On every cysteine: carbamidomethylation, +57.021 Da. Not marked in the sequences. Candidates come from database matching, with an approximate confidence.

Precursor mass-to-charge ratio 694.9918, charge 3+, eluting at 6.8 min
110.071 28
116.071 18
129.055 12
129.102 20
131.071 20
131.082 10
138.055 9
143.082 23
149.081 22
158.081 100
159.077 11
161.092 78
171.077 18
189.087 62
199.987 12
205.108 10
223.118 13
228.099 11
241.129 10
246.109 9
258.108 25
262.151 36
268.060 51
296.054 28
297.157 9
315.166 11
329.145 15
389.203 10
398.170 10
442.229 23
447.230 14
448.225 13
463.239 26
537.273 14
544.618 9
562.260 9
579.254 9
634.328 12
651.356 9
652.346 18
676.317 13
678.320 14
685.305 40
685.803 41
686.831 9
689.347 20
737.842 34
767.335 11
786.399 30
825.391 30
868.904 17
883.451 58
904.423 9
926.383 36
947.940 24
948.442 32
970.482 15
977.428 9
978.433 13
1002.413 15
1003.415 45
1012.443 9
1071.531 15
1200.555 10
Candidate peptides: {"TSSASPSQHETSPPPQTSEK": 0.99}
PTMs: none
Molecular formula: C85H135N25O36
Precursor mass error: +1.6 ppm
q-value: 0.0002
Source protein: Cytosolic 5'-nucleotidase 1B (Nt5c1b, Q91YE9)
Order not fixed by the main ion series: T1-S2, S3-A4, P6-E10, P15-K20
Identified fragments: {"immonium H": 110.071, "y1-H2O": 129.102, "a2": 161.092, "b2-H2O": 171.077, "b2": 189.087, "SSA-H2O internal": 228.099, "SSA internal": 246.109, "b3-H2O": 258.108, "b4-H2O": 329.145, "y8^2+": 442.229, "PSQHE internal": 579.254, "y6": 689.347, "y7": 786.399, "y15^2+": 825.391, "y16^2+": 868.904, "y8": 883.451, "y18^2+": 947.940, "y18^2+ 13C": 948.442, "y9": 970.482, "y10": 1071.531}

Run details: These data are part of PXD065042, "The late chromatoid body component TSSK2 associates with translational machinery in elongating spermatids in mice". The specimen is from Mus musculus. Sample details: strain: C57BL/6; material: testis lysate; treatment: anti-TSSK2 immunoprecipitation; extract: co-immunoprecipitation on Protein G beads. Digestion: trypsin. Mass spectrometer Q Exactive HF, fragmentation HCD.